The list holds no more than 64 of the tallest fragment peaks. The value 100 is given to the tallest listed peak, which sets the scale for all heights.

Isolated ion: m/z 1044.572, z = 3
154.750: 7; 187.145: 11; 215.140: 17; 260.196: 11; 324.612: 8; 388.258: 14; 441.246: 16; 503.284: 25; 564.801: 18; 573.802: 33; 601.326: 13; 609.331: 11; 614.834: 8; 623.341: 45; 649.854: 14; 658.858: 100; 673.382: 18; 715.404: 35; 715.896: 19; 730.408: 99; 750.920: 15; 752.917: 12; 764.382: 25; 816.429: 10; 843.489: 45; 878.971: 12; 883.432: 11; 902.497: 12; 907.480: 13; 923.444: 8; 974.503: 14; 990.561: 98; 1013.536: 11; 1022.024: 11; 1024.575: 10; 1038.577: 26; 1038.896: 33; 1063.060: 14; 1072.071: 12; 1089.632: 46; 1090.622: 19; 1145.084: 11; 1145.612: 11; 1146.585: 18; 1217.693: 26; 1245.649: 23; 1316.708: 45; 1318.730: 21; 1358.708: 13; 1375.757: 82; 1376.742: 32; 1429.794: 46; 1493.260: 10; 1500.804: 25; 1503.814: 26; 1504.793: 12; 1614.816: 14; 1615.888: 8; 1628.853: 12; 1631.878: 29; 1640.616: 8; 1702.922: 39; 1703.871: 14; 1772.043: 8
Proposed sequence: TIEEKYPLTAVAIAQQGTQVFIGGIDGAIK (confidence 0.99)
Molecular formula: C142H231N35O44; Monoisotopic mass: 3130.6914 Da; Intensity explained: 82%; Cleavages seen: 21 of 29; From protein: Pre-mRNA-splicing factor cwf17 (cwf17, O94620); Organism: Schizosaccharomyces pombe; Observed mass: 3130.694 Da; Order taken from the database: T1-I2, E3-K5, P7-L8, T9-A10, G24-I25, G27-A28, I29-K30
Fragment ions: {"a2": 187.145, "b2": 215.140, "y2": 260.196, "y4": 388.258, "internal IAQQ": 441.246, "y5": 503.284, "b10-H2O(2+)": 564.801, "b10(2+)": 573.802, "b5": 601.326, "b11-NH3(2+)": 614.834, "b11(2+)": 623.341, "b12-H2O(2+)": 649.854, "b12(2+)": 658.858, "y7": 673.382, "b13(2+)": 715.404, "y8": 730.408, "b14(2+)": 750.920, "b6": 764.382, "y16(2+)": 816.429, "y9": 843.489, "b16(2+)": 878.971, "b17(2+)": 907.480, "b8": 974.503, "y10": 990.561, "b19-NH3(2+)": 1013.536, "b19(2+)": 1022.024, "precursor-H2O(3+)": 1038.577, "precursor-NH3(3+)": 1038.896, "b20-NH3(2+)": 1063.060, "y11": 1089.632, "b10": 1146.585, "y12": 1217.693, "b11": 1245.649, "b12": 1316.708, "y13": 1318.730, "y14-NH3": 1358.708, "y14": 1375.757, "b13": 1429.794, "b14": 1500.804, "y15": 1503.814, "y16": 1631.878, "y17": 1702.922}

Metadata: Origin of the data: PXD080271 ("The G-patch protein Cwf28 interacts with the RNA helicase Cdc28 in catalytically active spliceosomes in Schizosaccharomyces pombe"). The sample was taken from Schizosaccharomyces pombe. The study asks which proteins associate with the essential fission yeast G-patch protein Cwf28, to place it within the spliceosome. Native Cwf28-containing complexes were isolated by tandem affinity purification from a TAP-tagged strain and identified by LC-MS/MS. Two biological replicates were each measured in technical duplicate, with no control pulldown. Proteolytic enzyme: trypsin. Spectra were acquired by HCD fragmentation; the instrument was LTQ Orbitrap Elite.